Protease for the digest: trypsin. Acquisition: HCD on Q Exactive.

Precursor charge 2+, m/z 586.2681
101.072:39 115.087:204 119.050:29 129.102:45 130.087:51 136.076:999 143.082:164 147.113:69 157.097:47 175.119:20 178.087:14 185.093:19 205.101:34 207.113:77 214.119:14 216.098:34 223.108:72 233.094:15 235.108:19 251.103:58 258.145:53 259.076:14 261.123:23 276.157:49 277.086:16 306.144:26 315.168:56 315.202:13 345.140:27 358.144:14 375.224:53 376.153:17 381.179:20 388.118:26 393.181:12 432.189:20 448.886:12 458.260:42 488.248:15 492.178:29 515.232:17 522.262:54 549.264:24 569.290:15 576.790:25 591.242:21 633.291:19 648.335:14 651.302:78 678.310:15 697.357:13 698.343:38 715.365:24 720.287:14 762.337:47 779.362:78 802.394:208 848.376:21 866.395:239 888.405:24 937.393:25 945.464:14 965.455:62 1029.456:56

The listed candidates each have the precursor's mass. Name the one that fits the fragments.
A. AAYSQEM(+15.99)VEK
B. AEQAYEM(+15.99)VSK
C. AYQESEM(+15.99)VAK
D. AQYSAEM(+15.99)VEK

A, sequence AAYSQEM(+15.99)VEK.

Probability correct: 0.99
Peak annotations: 101.072 -> Q immonium, 115.087 -> a2, 129.102 -> y1-H2O, 130.087 -> y1-NH3, 136.076 -> Y immonium, 143.082 -> b2, 147.113 -> y1, 207.113 -> internal AY-CO, 216.098 -> internal SQ, 223.108 -> internal YS-CO, 233.094 -> internal YS-H2O, 235.108 -> internal AY, 251.103 -> internal YS, 258.145 -> y2-H2O, 259.076 -> internal EM(+15.99)-H2O, 276.157 -> y2, 277.086 -> internal EM(+15.99), 306.144 -> b3, 345.140 -> internal SQE, 358.144 -> internal EM(+15.99)V-H2O, 375.224 -> y3, 376.153 -> internal EM(+15.99)V, 381.179 -> y6-H2O++, 393.181 -> b4, 458.260 -> y4-CH4SO, 492.178 -> internal SQEM(+15.99), 515.232 -> y8++, 522.262 -> y4, 633.291 -> y5-H2O, 651.302 -> y5, 715.365 -> y6-CH4SO, 762.337 -> y6-NH3, 779.362 -> y6, 802.394 -> y7-CH4SO, 848.376 -> y7-H2O, 866.395 -> y7, 965.455 -> y8-CH4SO, 1029.456 -> y8